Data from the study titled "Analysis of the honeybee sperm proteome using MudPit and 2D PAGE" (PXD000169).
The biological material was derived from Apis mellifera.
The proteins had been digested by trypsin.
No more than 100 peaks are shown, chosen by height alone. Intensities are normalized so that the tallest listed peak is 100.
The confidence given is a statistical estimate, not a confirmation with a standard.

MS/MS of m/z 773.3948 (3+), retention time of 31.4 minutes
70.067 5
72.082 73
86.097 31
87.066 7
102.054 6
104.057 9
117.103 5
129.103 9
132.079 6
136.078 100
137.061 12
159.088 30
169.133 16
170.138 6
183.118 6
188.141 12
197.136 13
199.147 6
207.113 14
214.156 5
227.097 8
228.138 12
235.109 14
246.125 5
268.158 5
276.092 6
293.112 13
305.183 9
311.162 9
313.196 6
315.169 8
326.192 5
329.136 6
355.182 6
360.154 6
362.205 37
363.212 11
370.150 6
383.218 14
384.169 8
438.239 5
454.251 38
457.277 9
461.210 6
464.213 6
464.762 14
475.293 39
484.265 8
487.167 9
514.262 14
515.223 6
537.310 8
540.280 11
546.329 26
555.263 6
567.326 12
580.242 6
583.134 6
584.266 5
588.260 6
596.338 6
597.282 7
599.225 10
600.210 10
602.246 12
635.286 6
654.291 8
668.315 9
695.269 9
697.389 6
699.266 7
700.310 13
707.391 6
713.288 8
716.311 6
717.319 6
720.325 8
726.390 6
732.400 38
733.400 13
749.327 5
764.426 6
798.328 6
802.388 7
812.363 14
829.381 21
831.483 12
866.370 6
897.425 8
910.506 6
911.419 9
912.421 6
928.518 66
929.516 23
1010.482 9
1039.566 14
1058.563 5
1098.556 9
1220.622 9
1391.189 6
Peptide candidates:
* INSWDNVVVAYEPVWAIGTGK (prob. 0.99)
PTMs: none | Molecular formula: C108H160N26O31 | Precursor mass error: -5.0 ppm | Bonds covered: 11 of 20
Explained peaks:
  70.067 P immonium
  72.082 V immonium
  86.097 L/I immonium
  102.054 E immonium
  129.103 y1-H2O
  136.078 Y immonium
  199.147 int(VV)
  207.113 int(AY-CO)
  228.138 b2
  235.109 int(AY)
  293.112 int(YE)
  305.183 y3
  315.169 b3
  362.205 y4
  363.212 y4 isotope
  454.251 int(PVWA)
  457.277 y5-H2O
  461.210 int(AYEP)
  464.762 y9++
  475.293 y5
  515.223 int(WDNV)
  546.329 y6
  567.326 int(PVWAI)
  599.225 b5-NH3
  713.288 b6-NH3
  732.400 y7
  733.400 y7 isotope
  812.363 b7-NH3
  829.381 b7
  831.483 y8
  910.506 y9-H2O
  911.419 b8-NH3
  912.421 b8-NH3 isotope
  928.518 y9
  929.516 y9 isotope
  1010.482 b9-NH3
  1039.566 y10-H2O
  1098.556 b10
  1220.622 y11